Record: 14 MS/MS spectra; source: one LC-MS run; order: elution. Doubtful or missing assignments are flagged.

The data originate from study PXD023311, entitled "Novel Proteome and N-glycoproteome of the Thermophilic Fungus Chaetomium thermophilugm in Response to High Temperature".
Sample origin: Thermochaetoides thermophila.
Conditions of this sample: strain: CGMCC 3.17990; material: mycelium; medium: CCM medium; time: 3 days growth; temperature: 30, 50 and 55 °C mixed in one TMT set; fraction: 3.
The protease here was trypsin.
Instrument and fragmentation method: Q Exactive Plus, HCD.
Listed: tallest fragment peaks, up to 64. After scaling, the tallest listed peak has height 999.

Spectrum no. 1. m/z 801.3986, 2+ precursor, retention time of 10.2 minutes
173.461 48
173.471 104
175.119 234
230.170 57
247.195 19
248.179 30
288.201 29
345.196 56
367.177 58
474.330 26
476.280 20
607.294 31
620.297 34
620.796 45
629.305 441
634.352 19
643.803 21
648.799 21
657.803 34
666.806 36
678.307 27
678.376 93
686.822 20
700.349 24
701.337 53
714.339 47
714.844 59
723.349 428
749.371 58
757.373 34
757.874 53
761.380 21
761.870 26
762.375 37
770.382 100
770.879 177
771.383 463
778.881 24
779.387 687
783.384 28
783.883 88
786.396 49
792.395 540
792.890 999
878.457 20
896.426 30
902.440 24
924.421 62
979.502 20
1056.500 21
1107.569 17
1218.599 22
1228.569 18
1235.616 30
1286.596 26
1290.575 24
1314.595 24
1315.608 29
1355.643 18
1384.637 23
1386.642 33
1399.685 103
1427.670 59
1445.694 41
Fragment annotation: 175.119 y1 +R; 288.201 y2 +L; 476.280 y4 +TS; 678.376 y6 +TT; 878.457 y8 +AE; 979.502 y9 +T; 1107.569 y10 +Q; 1235.616 y11 +Q; 367.177 b1 +[TMT6plex]-D[Cation:Na]; 924.421 b6; 1314.595 b10; 1427.670 b11 +L; 1218.599 y11-NH3; 896.426 a6; 1286.596 a10; 1399.685 a11; 792.395 parent-H2O^2; 792.890 parent-NH3^2; 230.170 tag ion; 1315.608 b10 13C
Hits: {"[TMT6plex]-DQQTAETTTSLR + a sodium ion in place of a proton (+21.982 Da) (site open)": "more likely than not, 75%"}

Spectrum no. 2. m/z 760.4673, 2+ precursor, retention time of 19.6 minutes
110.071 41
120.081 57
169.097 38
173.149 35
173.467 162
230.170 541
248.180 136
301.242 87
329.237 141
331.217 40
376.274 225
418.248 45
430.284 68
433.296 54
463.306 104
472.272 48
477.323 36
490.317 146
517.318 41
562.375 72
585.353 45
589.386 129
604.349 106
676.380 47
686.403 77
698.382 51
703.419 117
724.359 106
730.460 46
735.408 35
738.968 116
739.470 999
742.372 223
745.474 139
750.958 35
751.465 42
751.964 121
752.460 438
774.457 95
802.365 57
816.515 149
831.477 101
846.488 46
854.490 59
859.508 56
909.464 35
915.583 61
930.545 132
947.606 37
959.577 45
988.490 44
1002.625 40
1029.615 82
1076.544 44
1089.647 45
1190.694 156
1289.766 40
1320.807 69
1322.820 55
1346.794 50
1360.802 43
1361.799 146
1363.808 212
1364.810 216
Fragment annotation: 376.274 y1 +K[TMT6plex]; 433.296 y2 +G; 490.317 y3 +G; 589.386 y4 +V; 745.474 y6 +GV; 816.515 y7 +A; 915.583 y8 +V; 1002.625 y9 +S; 1089.647 y10 +S; 1190.694 y11 +T; 329.237 b1 +[TMT6plex]-V; 430.284 b2 +T; 517.318 b3 +S; 604.349 b4 +S; 703.419 b5 +V; 774.457 b6 +A; 831.477 b7 +G; 930.545 b8 +V; 1029.615 b9 +V; 301.242 a1; 750.958 parent-H2O^2; 230.170 tag ion; 751.465 parent-H2O^2 13C
Hits: {"[TMT6plex]-VTSSVAGVVGGK[TMT6plex] with an M+1 precursor": "almost certain, 99%"}

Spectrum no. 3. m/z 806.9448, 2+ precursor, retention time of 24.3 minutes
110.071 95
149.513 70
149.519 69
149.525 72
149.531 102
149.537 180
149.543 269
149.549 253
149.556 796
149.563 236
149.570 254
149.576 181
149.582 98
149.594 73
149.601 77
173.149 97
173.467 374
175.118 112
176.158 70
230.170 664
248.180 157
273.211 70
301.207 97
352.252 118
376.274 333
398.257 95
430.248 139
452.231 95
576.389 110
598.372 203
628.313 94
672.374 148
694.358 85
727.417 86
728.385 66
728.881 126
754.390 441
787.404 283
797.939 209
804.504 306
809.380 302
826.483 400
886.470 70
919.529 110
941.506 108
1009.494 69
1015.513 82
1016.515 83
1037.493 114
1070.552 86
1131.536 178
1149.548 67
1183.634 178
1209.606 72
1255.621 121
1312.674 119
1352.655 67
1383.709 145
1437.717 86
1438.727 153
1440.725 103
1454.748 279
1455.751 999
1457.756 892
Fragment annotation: 376.274 y1 +K[TMT6plex]; 576.389 y3 +SL; 727.417 y4 +E[Cation:Na]; 826.483 y5 +V; 941.506 y6 +D; 1070.552 y7 +E; 1183.634 y8 +L; 1312.674 y9 +E; 301.207 b1 +[TMT6plex]-A; 430.248 b2 +E; 672.374 b4 +LE; 787.404 b5 +D; 886.470 b6 +V; 1037.493 b7 +E[Cation:Na]; 273.211 a1; 1009.494 a7; 797.939 parent-H2O^2; 230.170 tag ion
Hits: {"[TMT6plex]-AELEDVESLK[TMT6plex] + a sodium ion in place of a proton (+21.982 Da) (site open)": "highly likely, 90%"}

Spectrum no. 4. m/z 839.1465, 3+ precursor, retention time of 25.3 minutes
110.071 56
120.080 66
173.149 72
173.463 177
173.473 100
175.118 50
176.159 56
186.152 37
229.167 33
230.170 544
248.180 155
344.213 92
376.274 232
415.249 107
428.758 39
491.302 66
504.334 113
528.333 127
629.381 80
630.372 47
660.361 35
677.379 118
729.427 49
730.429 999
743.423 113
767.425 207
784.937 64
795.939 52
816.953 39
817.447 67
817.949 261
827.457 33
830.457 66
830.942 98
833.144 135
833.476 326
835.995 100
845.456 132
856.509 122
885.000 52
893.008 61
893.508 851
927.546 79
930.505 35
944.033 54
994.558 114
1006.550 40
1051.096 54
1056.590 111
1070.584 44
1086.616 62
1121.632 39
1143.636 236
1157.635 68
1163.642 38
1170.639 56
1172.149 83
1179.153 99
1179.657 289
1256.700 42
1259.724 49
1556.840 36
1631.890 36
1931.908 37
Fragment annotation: 376.274 y1 +K[TMT6plex]; 504.334 y2 +Q; 730.429 y4 +PE; 1259.724 y6 +K[TMT6plex]D[Carbamidomethyl]; 630.372 y6^2; 944.033 y12^2; 994.558 y13^2 +T; 1051.096 y14^2 +L; 1086.616 y15^2 +A; 344.213 b1 +[TMT6plex]-N; 415.249 b2 +A; 528.333 b3 +L; 629.381 b4 +T; 743.423 b5 +N; 856.509 b6 +L; 927.546 b7 +A; 1056.590 b8 +E; 1157.635 b9 +T; 1256.700 b10 +V; 893.508 b12^2 +K[TMT6plex]D[Carbamidomethyl]; 1006.550 b14^2 +PE; 1070.584 b15^2 +Q; 885.000 b12-NH3^2; 833.144 parent-H2O^3; 833.476 parent-NH3^3; 230.170 tag ion
Hits: {"[TMT6plex]-NALTNLAETVK[TMT6plex]D[Carbamidomethyl]PEQK[TMT6plex]": "more likely than not, 80%"}

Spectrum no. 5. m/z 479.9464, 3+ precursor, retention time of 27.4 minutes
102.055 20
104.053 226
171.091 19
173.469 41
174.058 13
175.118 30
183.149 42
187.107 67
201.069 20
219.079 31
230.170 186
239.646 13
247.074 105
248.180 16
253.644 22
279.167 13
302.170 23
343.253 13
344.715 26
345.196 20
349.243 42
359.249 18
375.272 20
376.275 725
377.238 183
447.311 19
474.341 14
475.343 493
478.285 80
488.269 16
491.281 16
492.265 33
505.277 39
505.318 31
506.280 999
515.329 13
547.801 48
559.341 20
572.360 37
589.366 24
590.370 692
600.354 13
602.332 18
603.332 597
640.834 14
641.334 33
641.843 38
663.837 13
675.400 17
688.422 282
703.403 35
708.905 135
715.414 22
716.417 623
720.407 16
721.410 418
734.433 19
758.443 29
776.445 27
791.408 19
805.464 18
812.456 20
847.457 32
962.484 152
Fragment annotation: 376.275 y1 +K[TMT6plex]; 475.343 y2 +V; 590.370 y3 +D; 721.410 y4 +M; 377.238 b1 +[TMT6plex]-F; 506.280 b2 +E; 603.332 b3 +P; 716.417 b4 +I; 847.457 b5 +M; 962.484 b6 +D; 359.249 y1-NH3; 572.360 y3-H2O; 703.403 y4-H2O; 488.269 b2-H2O; 349.243 a1; 478.285 a2; 688.422 a4; 219.079 internal MD-CO; 247.074 internal MD; 102.055 imm(E); 104.053 imm(M); 230.170 tag ion
Hits: {"[TMT6plex]-FEPIMDVK[TMT6plex] with an M+1 precursor": "almost certain, 99%"}

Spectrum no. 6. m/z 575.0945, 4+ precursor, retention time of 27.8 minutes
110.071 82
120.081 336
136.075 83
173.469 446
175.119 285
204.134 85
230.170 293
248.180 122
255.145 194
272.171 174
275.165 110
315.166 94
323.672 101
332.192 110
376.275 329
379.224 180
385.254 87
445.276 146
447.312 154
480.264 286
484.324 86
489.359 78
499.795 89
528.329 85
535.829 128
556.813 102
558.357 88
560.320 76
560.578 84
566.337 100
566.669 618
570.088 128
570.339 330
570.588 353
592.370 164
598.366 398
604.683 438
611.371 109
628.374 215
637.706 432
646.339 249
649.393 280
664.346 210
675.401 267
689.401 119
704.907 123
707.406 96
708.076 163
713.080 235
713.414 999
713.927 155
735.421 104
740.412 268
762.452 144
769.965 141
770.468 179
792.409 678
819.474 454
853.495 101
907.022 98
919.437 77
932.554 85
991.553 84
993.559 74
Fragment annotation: 175.119 y1 +R; 272.171 y2 +P; 385.254 y3 +I; 484.324 y4 +V; 598.366 y5 +N; 535.829 y7^2 +K[TMT6plex]D; 592.370 y8^2 +L; 649.393 y9^2 +N; 769.965 y11^2 +LQ; 379.224 b4^2; 499.795 b6^2 +LQ; 556.813 b7^2 +N; 528.329 b9^3 +LK[TMT6plex]; 566.669 b10^3 +D; 604.683 b11^3 +N; 637.706 b12^3 +V; 675.401 b13^3 +I; 255.145 y2-NH3; 704.907 y10-NH3^2; 611.371 b3-NH3; 740.412 b4-NH3; 853.495 b5-NH3; 570.088 parent-H2O^4; 570.339 parent-NH3^4; 230.170 tag ion; 570.588 parent-NH3^4 13C; 770.468 y11^2 13C
Hits: {"[TMT6plex]-LREELQNLK[TMT6plex]DNVIPR with an M+2 precursor": "almost certain, 99%"}

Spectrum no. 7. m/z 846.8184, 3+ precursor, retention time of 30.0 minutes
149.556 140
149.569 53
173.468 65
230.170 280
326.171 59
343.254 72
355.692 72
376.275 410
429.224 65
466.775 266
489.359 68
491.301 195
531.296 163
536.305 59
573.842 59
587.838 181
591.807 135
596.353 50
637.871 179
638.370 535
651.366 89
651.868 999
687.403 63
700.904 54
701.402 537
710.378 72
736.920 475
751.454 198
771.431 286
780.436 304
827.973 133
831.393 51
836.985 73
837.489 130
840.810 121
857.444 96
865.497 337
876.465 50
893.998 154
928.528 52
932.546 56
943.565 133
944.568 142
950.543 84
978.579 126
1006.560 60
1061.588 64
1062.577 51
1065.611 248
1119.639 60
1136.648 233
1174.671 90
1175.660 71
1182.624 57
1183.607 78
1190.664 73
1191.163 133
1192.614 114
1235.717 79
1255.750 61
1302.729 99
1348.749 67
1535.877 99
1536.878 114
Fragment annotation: 376.275 y1 +K[TMT6plex]; 491.301 y2 +D; 638.370 y3 +F; 751.454 y4 +L; 865.497 y5 +N; 978.579 y6 +L; 1065.611 y7 +S; 1136.648 y8 +A; 1235.717 y9 +V; 932.546 b4; 466.775 b4^2; 1061.588 b5 +E; 531.296 b5^2; 1174.671 b6 +L; 587.838 b6^2; 1302.729 b7 +Q; 651.868 b7^2; 701.402 b8^2 +V; 736.920 b9^2 +A; 780.436 b10^2 +S; 836.985 b11^2 +L; 893.998 b12^2 +N; 950.543 b13^2 +L; 771.431 b10-H2O^2; 827.973 b11-H2O^2; 840.810 parent-NH3^3; 230.170 tag ion; 837.489 b11^2 13C
Hits: {"[TMT6plex]-EK[TMT6plex]TDELQVASLNLFDK[TMT6plex] with an M+1 precursor": "almost certain, 98%"}

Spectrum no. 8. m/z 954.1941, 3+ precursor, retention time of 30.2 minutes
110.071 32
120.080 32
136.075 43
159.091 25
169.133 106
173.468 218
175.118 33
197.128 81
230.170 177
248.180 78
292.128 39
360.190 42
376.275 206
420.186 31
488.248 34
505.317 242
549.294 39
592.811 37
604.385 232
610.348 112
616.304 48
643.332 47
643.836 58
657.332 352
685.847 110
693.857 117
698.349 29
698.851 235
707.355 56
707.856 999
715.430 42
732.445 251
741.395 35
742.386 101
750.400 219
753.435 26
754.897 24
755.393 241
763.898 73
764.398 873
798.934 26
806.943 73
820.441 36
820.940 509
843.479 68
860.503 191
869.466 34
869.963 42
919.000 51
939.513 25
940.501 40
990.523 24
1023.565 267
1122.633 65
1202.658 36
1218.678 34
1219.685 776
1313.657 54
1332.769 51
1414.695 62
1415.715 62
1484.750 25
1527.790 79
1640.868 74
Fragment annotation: none
Hits: none found

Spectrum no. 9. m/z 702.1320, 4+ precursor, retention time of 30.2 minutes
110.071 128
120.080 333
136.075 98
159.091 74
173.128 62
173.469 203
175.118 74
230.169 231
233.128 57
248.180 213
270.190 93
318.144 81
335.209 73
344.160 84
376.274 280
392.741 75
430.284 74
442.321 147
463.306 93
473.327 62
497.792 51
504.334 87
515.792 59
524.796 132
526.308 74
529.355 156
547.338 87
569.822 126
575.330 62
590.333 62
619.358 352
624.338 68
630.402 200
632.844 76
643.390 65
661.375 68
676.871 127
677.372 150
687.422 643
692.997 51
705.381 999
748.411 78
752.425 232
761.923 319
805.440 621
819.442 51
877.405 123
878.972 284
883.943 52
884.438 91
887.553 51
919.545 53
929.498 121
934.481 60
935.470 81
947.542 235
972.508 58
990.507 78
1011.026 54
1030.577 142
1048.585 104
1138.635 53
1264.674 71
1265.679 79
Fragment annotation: 175.118 y1 +R; 497.792 y6^2; 526.308 y7^2 +G; 1138.635 y8 +S; 569.822 y8^2; 619.358 y9^2 +V; 676.871 y10^2 +D; 705.381 y11^2 +G; 761.923 y12^2 +I; 805.440 y13^2 +S; 878.972 y14^2 +F; 929.498 y15^2 +T; 1011.026 y16^2 +Y; 430.284 b2 +[TMT6plex]-VT; 529.355 b3 +V; 630.402 b4 +T; 687.422 b5 +G; 947.542 b7 +PY; 1048.585 b8 +T; 1030.577 b8-H2O; 1264.674 b10-H2O; 919.545 a7; 318.144 internal GPY; 120.080 imm(F); 136.075 imm(Y); 230.169 tag ion; 677.372 y10^2 13C; 1265.679 b10-H2O 13C
Hits: {"[TMT6plex]-VTVTGPYTFSIGDVSGLGEYK[TMT6plex]R with an M+1 precursor": "highly likely, 90%"}

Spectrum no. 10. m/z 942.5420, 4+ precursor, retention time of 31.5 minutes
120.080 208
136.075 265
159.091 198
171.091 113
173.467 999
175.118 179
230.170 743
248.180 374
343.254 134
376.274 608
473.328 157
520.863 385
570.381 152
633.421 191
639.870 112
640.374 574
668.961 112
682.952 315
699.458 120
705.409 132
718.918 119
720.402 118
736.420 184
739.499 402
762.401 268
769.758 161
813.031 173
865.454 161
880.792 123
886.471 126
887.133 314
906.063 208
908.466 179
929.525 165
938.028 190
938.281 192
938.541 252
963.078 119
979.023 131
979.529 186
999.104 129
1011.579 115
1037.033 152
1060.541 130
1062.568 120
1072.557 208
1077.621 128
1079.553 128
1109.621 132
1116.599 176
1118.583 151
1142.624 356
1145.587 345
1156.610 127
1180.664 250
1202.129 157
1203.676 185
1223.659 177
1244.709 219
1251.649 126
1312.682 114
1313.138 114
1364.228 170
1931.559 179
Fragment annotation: 376.274 y1 +K[TMT6plex]; 736.420 y4 +WSS; 865.454 y5 +E; 640.374 y7^2 +GK[TMT6plex]; 886.471 y11^2; 979.023 y13^2 +NA; 1145.587 y16^2 +FAD; 1202.129 y17^2 +L; 1251.649 y18^2 +V; 1364.228 y20^2 +PQ; 343.254 b1 +[TMT6plex]-L; 570.381 b3 +VQ; 520.863 b5^2 +IK[TMT6plex]; 633.421 b7^2 +PQ; 682.952 b8^2 +V; 739.499 b9^2 +L; 813.031 b10^2 +F; 906.063 b12^2 +AD; 963.078 b13^2 +N; 1244.709 b18^2; 938.028 parent-H2O^4; 938.281 parent-NH3^4; 120.080 imm(F); 136.075 imm(Y); 159.091 imm(W); 230.170 tag ion; 979.529 y13^2 13C
Hits: {"[TMT6plex]-LVQIK[TMT6plex]PQVLFADNATLYN[Deamidated]GK[TMT6plex]EWSSK[TMT6plex]": "highly likely, 95%"}

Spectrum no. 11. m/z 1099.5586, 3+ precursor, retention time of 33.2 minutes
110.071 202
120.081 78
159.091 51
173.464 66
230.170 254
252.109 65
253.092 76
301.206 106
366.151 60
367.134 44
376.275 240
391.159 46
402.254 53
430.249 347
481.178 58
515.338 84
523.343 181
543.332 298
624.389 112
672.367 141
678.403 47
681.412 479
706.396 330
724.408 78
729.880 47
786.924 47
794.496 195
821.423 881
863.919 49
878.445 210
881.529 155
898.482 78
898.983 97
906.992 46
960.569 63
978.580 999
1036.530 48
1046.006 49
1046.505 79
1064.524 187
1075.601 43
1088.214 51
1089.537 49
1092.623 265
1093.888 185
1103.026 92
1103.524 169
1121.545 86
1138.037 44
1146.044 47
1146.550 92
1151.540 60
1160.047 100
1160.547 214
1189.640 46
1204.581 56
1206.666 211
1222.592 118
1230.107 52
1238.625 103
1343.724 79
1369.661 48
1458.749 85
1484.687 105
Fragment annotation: 376.275 y1 +K[TMT6plex]; 523.343 y2 +F; 624.389 y3 +T; 681.412 y4 +G; 794.496 y5 +L; 881.529 y6 +S; 978.580 y7 +P; 1092.623 y8 +N; 1206.666 y9 +N; 1343.724 y10 +H; 672.367 y10^2; 1458.749 y11 +D; 729.880 y11^2; 906.992 y14^2 +QLI; 1238.625 y20^2; 301.206 b1 +[TMT6plex]-A; 430.249 b2 +E; 543.332 b3 +I; 706.396 b4 +Y; 821.423 b5 +N[Deamidated]; 878.445 b6 +G; 1064.524 b7 +W; 1121.545 b8 +G; 1222.592 b9 +T; 1369.661 b10 +F; 1484.687 b11 +D; 1046.006 b16^2; 1103.026 b17^2 +N; 1160.047 b18^2 +N; 960.569 y7-H2O; 1075.601 y8-NH3; 1189.640 y9-NH3; 898.482 y14-NH3^2; 1230.107 y20-NH3^2; 1046.505 b7-H2O; 1103.524 b8-H2O; 1204.581 b9-H2O; 1151.540 b18-NH3^2; 402.254 a2; 515.338 a3; 678.403 a4; 1036.530 a7; 1093.888 parent-NH3^3; 252.109 internal HN; 253.092 internal DH; 366.151 internal HNN; 367.134 internal DHN; 391.159 internal FDQ; 481.178 internal DHNN; 110.071 imm(H); 120.081 imm(F); 159.091 imm(W); 230.170 tag ion; 898.983 y14-NH3^2 13C; 1160.547 b18^2 13C
Hits: {"[TMT6plex]-AEIYN[Deamidated]GWGTFDQLIDHNNPSLGTFK[TMT6plex]": "almost certain, 99%"}

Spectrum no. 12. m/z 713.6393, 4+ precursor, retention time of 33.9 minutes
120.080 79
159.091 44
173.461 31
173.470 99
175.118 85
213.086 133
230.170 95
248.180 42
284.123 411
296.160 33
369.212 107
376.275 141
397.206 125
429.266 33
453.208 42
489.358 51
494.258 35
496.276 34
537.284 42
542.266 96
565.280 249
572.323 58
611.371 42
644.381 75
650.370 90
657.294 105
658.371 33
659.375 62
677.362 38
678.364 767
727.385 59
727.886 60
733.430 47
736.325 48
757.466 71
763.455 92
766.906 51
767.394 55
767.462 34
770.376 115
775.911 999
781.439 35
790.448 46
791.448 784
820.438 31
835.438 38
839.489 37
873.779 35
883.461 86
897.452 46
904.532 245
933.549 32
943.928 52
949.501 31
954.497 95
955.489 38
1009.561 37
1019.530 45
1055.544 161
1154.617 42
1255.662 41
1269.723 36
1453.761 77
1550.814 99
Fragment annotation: 175.118 y1 +R; 542.266 y4 +ETH; 657.294 y5 +D; 770.376 y6 +L; 883.461 y7 +L; 954.497 y8 +A; 1055.544 y9 +T; 1154.617 y10 +V; 1255.662 y11 +T; 1453.761 y13 +PT; 727.385 y13^2; 1550.814 y14 +P; 775.911 y14^2; 572.323 y21^4; 565.280 b3 +[TMT6plex]-DGY; 678.364 b4 +L; 791.448 b5 +I; 904.532 b6 +I; 766.906 y14-H2O^2; 767.394 y14-NH3^2; 537.284 a3; 650.370 a4; 763.455 a5; 213.086 internal PD; 284.123 internal PDA; 296.160 internal PPT; 397.206 internal IPDA; 494.258 internal PDALP; 496.276 internal PPTTV; 230.170 tag ion; 727.886 y13^2 13C
Hits: {"[TMT6plex]-DGYLIIPDALPPTTVTALLDETHR with an M+1 precursor": "almost certain, 99%"}

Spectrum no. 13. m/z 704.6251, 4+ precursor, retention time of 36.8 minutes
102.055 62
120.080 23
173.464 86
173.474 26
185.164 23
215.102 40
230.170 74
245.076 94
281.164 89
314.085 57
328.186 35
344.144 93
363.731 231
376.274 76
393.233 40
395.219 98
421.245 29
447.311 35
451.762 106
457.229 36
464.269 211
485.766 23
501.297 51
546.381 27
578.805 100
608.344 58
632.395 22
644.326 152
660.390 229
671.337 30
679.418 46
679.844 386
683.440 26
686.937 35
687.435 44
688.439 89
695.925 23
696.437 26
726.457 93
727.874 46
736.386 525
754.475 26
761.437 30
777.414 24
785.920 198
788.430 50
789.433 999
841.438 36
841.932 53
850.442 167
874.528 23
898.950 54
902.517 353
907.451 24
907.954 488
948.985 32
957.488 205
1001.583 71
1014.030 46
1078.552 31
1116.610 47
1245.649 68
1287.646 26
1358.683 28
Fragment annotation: 376.274 y1 +K[TMT6plex]; 726.457 y3 +H[Carbamidomethyl]R; 363.731 y3^2; 421.245 y4^2 +D; 281.164 y4^3; 485.766 y5^2 +E; 578.805 y6^2 +W; 1287.646 y7 +M; 644.326 y7^2; 1358.683 y8 +A; 679.844 y8^2; 736.386 y9^2 +I; 785.920 y10^2 +V; 850.442 y11^2 +E; 907.954 y12^2 +D; 957.488 y13^2 +V; 1014.030 y14^2 +I; 1078.552 y15^2 +E; 393.233 b1 +[TMT6plex]-Y; 464.269 b2 +A; 660.390 b4 +PV; 789.433 b5 +E; 902.517 b6 +I; 1001.583 b7 +V; 1116.610 b8 +D; 1245.649 b9 +E; 671.337 y8-NH3^2; 727.874 y9-NH3^2; 841.438 y11-H2O^2; 841.932 y11-NH3^2; 898.950 y12-H2O^2; 632.395 a4; 761.437 a5; 215.102 internal VD; 245.076 internal DE; 328.186 internal IVD; 344.144 internal VDE; 457.229 internal EIVD; 102.055 imm(E); 230.170 tag ion
Hits: {"[TMT6plex]-YAPVEIVDEVIAMWEDH[Carbamidomethyl]RK[TMT6plex]": "more likely than not, 75%"}

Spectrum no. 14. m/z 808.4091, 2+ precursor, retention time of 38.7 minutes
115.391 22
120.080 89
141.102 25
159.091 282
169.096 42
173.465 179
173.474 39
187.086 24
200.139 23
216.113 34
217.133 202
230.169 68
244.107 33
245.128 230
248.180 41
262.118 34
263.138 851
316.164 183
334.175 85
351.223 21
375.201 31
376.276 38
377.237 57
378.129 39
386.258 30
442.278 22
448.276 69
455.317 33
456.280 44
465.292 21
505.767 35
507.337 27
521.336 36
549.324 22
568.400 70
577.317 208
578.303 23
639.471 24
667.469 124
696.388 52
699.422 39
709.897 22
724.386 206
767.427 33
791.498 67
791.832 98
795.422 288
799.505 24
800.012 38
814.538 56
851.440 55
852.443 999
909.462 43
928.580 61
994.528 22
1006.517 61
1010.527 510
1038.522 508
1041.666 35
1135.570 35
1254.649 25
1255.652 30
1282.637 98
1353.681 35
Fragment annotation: 263.138 y2 +PF; 334.175 y3 +A; 377.237 b1 +[TMT6plex]-F; 448.276 b2 +A; 577.317 b3 +E; 724.386 b4 +F; 795.422 b5 +A; 852.443 b6 +G; 1038.522 b7 +W; 1135.570 b8 +P; 1282.637 b9 +F; 1353.681 b10 +A; 245.128 y2-H2O; 316.164 y3-H2O; 549.324 a3; 696.388 a4; 767.427 a5; 1010.527 a7; 1254.649 a9; 141.102 internal AP-CO; 169.096 internal AP; 216.113 internal GW-CO; 244.107 internal GW; 120.080 imm(F); 159.091 imm(W); 230.169 tag ion; 1255.652 a9 13C
Hits: {"[TMT6plex]-FAEFAGWPFAPF": "almost certain, 99%"}
Cleavage: one end was not made by the enzyme